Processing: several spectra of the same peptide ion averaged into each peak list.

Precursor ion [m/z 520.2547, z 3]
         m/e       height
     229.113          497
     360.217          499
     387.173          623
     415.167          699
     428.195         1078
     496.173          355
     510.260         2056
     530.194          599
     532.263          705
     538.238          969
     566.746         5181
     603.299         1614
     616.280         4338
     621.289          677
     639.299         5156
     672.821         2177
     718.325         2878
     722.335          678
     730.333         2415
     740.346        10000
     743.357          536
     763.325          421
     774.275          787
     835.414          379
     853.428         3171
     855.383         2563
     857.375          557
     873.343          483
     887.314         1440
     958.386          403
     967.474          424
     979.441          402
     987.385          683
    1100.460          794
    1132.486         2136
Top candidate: VDLVGGYHDAGDNVK 99%
Modified residues: none; Share of listed intensity explained: 48%; Cleavages seen: 10 of 14; Stretches of unproven order: G6-Y7, G11-D12, N13-K15
Ions assigned:
int DL: 229.113
y3: 360.217
int GGYH: 415.167
y8^2+: 428.195
y5: 532.263
y10^2+: 538.238
y11^2+: 566.746
y6: 603.299
y12^2+: 616.280
y13^2+: 672.821
y7: 718.325
y14^2+: 730.333
y8: 855.383
y11: 1132.486

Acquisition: Sample species: Zea mays. Acquired with CID fragmentation.